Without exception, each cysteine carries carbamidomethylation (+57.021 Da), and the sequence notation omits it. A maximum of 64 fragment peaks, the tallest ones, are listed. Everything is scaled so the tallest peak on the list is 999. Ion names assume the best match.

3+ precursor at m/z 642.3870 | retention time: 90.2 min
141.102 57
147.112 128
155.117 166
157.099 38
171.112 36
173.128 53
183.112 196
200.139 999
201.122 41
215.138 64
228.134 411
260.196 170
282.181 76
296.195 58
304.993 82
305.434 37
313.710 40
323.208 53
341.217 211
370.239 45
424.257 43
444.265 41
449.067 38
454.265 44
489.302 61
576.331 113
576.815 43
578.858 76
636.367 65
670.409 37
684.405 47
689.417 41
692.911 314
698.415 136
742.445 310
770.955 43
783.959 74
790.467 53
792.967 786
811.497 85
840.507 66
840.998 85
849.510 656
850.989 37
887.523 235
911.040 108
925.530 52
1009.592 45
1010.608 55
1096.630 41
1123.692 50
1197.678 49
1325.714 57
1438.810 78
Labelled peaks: a2 (200.139), y14^2 (792.967), y15^2 (849.510), b2 (228.134), y12^2 (692.911), y13^2 (742.445), y8 (887.523), b3 (341.217), int. TV-H2O (183.112), y2 (260.196), y1 (147.112), y5 (576.331), y15-NH3^2 (840.998), y10^2 (578.858), y14-H2O^2 (783.959), y15-H2O^2 (840.507), y11^2 (636.367), int. LT (215.138), y4 (489.302), int. TV-CO (173.128), b3-H2O (323.208), y7 (790.467), b4-H2O (424.257), int. TV (201.122), y8^2 (444.265), y6 (689.417)
Rank 1: NLLTVIDRIPTISTQLK
Confidence in the match: almost certain, 99%
Modifications: none
Chemical formula: C86H153N23O26
Precursor mass error: +1.8 ppm
Backbone bonds with an ion: 13 of 16
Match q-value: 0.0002
Observed mass: 1924.139 Da

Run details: Digested with trypsin. Instrument: Q Exactive HF-X, HCD.